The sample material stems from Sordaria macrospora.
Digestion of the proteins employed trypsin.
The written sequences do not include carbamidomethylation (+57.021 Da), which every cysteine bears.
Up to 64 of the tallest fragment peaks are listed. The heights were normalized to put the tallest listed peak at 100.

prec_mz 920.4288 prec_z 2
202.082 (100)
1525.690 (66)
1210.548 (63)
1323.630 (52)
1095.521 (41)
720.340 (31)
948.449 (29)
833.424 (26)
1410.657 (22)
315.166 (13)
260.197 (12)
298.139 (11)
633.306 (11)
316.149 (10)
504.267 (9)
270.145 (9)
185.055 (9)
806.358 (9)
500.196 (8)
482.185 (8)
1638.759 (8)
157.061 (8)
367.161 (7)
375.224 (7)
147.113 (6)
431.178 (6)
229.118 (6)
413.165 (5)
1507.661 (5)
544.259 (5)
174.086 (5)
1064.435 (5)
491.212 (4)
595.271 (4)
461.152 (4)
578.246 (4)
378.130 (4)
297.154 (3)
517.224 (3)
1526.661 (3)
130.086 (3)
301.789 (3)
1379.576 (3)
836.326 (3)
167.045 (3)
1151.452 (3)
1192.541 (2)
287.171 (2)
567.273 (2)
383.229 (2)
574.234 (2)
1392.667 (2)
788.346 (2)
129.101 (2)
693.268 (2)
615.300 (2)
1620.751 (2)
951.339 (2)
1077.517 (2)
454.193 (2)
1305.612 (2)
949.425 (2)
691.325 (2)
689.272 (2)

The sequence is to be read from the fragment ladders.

The precursor, m/z 920.4288 with charge state 2+, has neutral mass 1838.843 Da.

y ladder, starting at 19.018 for water plus a proton, read from the C-terminus:
y1 147.113: +128.095 = K
y2 260.197: +113.084 = L/I
y3 375.224: +115.027 = D
y4 504.267: +129.043 = E
y5 633.306: +129.039 = E
y6 720.340: +87.034 = S
y7 833.424: +113.084 = L/I
y8 948.449: +115.025 = D
y9 1095.521: +147.072 = F
y10 1210.548: +115.027 = D
y11 1323.630: +113.082 = L/I
y12 1410.657: +87.027 = S
y13 1525.690: +115.033 = maybe D
y14 1638.759: +113.069 = L/I
Step from the final y ion to the whole peptide (MH+): 201.09 = possibly N + S

The b ions, taken from the N-terminus, build up from a proton (1.007):
b2 202.082: +201.075 = possibly N + S
b3 315.166: +113.084 = L/I
b5 517.224: +202.058 = possibly A + M, or D + S

Together the steps give <201.075>L<115.033>SLDFDLSEEDLK, with each open stretch written as its mass. L stands for leucine or isoleucine, which have the same mass.

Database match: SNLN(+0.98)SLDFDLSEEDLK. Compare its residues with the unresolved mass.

SN accounts for the 201.075 gap (calc. 201.075).
N(+0.98) accounts for the 115.033 gap (calc. 115.027).
Calculated mass 1838.842 Da; observed 1838.843 Da.

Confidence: 99%
Peak assignments:
m/z 129.101: y1-H2O
m/z 130.086: y1-NH3
m/z 147.113: y1
m/z 174.086: a2
m/z 185.055: b2-NH3
m/z 202.082: b2
m/z 229.118: internal LN(+0.98)
m/z 260.197: y2
m/z 287.171: a3
m/z 297.154: b3-H2O
m/z 298.139: b3-NH3
m/z 315.166: b3
m/z 316.149: internal LN(+0.98)S
m/z 375.224: y3
m/z 378.130: internal DFD
m/z 413.165: b4-NH3
m/z 431.178: internal N(+0.98)SLD
m/z 461.152: internal SEED
m/z 491.212: internal LDFD
m/z 500.196: b5-NH3
m/z 504.267: y4
m/z 517.224: b5
m/z 615.300: y5-H2O
m/z 633.306: y5
m/z 720.340: y6
m/z 833.424: y7
m/z 948.449: y8
m/z 1077.517: y9-H2O
m/z 1095.521: y9
m/z 1192.541: y10-H2O
m/z 1210.548: y10
m/z 1305.612: y11-H2O
m/z 1323.630: y11
m/z 1410.657: y12
m/z 1525.690: y13
m/z 1620.751: y14-H2O
m/z 1638.759: y14